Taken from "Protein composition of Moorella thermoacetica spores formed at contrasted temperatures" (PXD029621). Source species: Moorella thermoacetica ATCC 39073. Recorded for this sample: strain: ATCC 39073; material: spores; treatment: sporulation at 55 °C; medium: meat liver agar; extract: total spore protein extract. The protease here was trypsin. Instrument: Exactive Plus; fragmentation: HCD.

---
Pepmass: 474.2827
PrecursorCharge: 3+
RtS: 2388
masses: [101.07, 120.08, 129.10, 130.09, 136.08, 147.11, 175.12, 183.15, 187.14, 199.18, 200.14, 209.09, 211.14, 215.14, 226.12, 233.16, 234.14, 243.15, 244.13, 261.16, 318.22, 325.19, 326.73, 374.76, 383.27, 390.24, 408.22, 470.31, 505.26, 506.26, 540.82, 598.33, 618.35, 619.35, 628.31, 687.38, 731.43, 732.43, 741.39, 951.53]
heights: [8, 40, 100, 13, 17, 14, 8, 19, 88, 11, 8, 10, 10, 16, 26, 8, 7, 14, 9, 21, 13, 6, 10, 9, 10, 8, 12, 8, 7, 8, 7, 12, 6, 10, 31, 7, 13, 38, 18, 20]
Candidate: KVNKPLLGYFNK - 99%
Intensity explained: 48%
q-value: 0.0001
Precursor neutral mass: 1419.826 Da
Assigned peaks: 120.08 Imm-F | 129.10 y1-H2O | 130.09 y1-NH3 | 136.08 Imm-Y | 147.11 y1 | 211.14 b2-NH3 | 243.15 y2-H2O | 244.13 y2-NH3 | 261.16 y2 | 325.19 b3-NH3 | 408.22 y3 | 470.31 b4 | 628.31 y5 | 741.39 y6 | 951.53 y8